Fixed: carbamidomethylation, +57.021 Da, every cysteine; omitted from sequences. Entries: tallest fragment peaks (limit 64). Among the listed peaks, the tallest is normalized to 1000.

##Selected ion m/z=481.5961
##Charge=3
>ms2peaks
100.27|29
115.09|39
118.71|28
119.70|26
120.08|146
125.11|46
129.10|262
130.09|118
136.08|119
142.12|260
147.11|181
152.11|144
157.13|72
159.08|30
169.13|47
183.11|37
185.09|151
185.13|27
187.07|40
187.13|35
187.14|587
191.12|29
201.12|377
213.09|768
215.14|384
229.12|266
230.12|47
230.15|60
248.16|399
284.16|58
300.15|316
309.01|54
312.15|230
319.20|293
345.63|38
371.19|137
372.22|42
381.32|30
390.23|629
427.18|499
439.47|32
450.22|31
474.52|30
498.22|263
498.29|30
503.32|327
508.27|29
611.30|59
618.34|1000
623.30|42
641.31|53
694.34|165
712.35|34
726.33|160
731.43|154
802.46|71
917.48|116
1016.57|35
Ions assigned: 147.11 = y1 +K, 248.16 = y2 +T, 319.20 = y3 +A, 390.23 = y4 +A, 503.32 = y5 +I, 618.34 = y6 +D, 731.43 = y7 +L, 802.46 = y8 +A, 1016.57 = y10 +VD, 215.14 = b2 +LT, 641.31 = b6, 712.35 = b7 +A, 129.10 = y1-H2O, 130.09 = y1-NH3, 230.15 = y2-H2O, 372.22 = y4-H2O, 508.27 = b5-H2O, 623.30 = b6-H2O, 694.34 = b7-H2O, 187.14 = a2, 157.13 = int(AL-CO), 159.08 = int(DA-CO), 185.09 = int(PD-CO), 185.13 = int(AL), 187.07 = int(DA), 201.12 = int(LD-CO), 213.09 = int(PD), 229.12 = int(LD), 300.15 = int(DAL), 312.15 = int(PDV), 371.19 = int(DIAA), 427.18 = int(PDVD), 498.22 = int(PDVDA), 611.30 = int(PDVDAL)
Likeliest peptide: LTPDVDALDIAATK
Reliability: 0.99
Modified residues: none
Chemical formula: C63H107N15O23
Calculated monoisotopic mass: 1441.7664 Da
Precursor mass error: +0.0 ppm
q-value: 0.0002
From protein: Large ribosomal subunit protein uL23 N-terminal domain-containing protein (BJF96_g4619, A0A2J8ECE3)
Protein positions: 140-153
Protein's organism: Verticillium dahliae
Neutral mass: 1441.766 Da
Order taken from the database: L1-T2, P3-D4, V5-D6

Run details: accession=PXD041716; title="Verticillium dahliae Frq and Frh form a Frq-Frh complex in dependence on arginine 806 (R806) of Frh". The biological source of the sample is Verticillium dahliae JR2. Experimental condition: strain: JR2; material: mycelium; medium: simulated xylem medium; time: 2 days; extract: GFP pull-down eluate. The digestion used trypsin. The measurements were made on Q Exactive HF. The peak lists were processed by MaxQuant, which moves fragments of known charge to their 1+ m/z.